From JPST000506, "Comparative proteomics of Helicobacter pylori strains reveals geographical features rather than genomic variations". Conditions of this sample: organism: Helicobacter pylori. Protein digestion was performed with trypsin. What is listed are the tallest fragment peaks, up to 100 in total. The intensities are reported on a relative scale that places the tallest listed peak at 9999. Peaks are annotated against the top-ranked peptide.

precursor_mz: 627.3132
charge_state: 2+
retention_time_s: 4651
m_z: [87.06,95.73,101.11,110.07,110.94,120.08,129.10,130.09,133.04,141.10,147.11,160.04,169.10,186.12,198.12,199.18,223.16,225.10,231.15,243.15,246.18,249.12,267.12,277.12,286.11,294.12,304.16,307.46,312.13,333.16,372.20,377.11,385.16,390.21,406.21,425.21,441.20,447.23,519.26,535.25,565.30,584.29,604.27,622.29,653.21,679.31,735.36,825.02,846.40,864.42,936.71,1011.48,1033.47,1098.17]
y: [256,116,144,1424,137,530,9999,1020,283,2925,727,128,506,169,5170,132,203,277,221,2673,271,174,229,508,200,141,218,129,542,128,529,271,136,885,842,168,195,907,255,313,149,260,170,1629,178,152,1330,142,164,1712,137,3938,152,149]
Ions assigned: y1 +K 147.11 | y2 +V 246.18 | y3 +C(+57.02) 406.21 | y4 +E 535.25 | y5 +S 622.29 | y6 +I 735.36 | y7 +E 864.42 | y8 +F 1011.48 | b2 +(+57.02)-GK 243.15 | b3 +F 390.21 | b4 +E 519.26 | y1-18 129.10 | y1-17 130.09 | y5-18 604.27 | y7-18 846.40 | b3-18 372.20 | a1 87.06 | internal-SEC(+57.02) 377.11 | K immonium 101.11 | F immonium 120.08 | C(cam) immonium 133.04
Proposed peptide: (+57.02)-GKFEISEC(+57.02)VK - 0.65; else GK(+57.02)FEISEC(+57.02)VK - 0.10
These differ only in where the modification sits.